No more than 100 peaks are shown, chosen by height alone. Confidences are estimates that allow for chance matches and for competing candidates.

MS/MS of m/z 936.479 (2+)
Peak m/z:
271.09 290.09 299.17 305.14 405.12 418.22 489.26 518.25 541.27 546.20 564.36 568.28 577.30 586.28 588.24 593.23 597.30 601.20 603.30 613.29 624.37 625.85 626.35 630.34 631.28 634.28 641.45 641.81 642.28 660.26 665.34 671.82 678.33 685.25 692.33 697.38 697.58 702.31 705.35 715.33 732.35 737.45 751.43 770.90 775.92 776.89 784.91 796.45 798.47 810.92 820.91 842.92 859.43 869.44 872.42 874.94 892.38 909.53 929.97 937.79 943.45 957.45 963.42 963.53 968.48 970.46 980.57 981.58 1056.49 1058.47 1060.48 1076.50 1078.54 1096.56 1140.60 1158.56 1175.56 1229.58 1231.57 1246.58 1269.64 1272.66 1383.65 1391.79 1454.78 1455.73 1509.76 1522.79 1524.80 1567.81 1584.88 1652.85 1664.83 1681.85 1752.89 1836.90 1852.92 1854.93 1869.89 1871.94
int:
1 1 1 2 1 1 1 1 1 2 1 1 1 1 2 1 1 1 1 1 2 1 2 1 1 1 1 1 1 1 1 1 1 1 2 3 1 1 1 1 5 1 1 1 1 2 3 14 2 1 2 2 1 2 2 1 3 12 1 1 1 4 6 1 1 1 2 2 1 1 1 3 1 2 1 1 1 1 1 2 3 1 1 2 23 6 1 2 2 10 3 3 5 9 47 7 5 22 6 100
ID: TADKPLAVIAC(cam)ENAINAT (0.99)
PTMs: carbamidomethylation on C11 | Molecular formula: C79H134N22O28S | Monoisotopic mass: 1870.9459 Da | Explained intensity: 61% | Specificity: one end was not made by the enzyme
Labelled peaks:
mz,ion
1871.94,prec+
1752.89,b17+
796.45,b8+
909.53,b9+
1567.81,b15+
1681.85,b16+
963.42,y9+
1664.83,b16-NH3+
732.35,y7+
892.38,y8+
697.38,b7+
1076.50,y10+
1269.64,b12+
981.58,b10+ iso1
980.57,b10+
305.14,y3+
626.35,b6+
418.22,y4+
1158.56,y11-NH3+
1140.60,b11+
715.33,y7-NH3+
1229.58,y12-NH3+
1175.56,y11+
489.26,y5+
1058.47,y10-H2O+
586.28,y6-NH3+
603.30,y6+
299.17,int(NAI)

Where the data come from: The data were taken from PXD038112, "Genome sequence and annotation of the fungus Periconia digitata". The biological material was derived from Periconia digitata. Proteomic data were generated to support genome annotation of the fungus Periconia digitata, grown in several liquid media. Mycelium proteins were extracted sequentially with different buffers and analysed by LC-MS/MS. The sample: strain: Y3 (CNCM I-4278); material: mycelium. Proteolysis was carried out with trypsin. The mass spectrometer used for acquisition was timsTOF Pro.